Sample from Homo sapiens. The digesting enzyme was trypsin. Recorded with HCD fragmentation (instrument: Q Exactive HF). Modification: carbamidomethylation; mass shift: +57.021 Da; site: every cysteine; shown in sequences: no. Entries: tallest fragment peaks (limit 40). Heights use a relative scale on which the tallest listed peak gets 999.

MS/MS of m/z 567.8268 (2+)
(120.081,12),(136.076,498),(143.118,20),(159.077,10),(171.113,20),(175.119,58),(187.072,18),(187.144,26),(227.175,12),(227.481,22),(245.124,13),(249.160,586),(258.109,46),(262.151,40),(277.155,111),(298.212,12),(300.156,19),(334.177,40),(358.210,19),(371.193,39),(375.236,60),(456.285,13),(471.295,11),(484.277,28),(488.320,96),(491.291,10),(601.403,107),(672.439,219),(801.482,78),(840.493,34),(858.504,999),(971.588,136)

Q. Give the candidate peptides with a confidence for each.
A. YLGEALLLSR (99%)

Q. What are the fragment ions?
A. {"175.119": "y1", "262.151": "y2", "375.236": "y3", "488.320": "y4", "601.403": "y5", "672.439": "y6", "801.482": "y7", "858.504": "y8", "971.588": "y9", "277.155": "b2", "334.177": "b3", "245.124": "y2-NH3", "358.210": "y3-NH3", "471.295": "y4-NH3", "840.493": "y8-H2O", "249.160": "a2", "143.118": "int. LG-CO", "159.077": "int. GE-CO", "171.113": "int. LG", "187.072": "int. GE", "227.175": "int. LL", "258.109": "int. GEA", "298.212": "int. ALL", "300.156": "int. LGE", "371.193": "int. LGEA", "136.076": "imm Y"}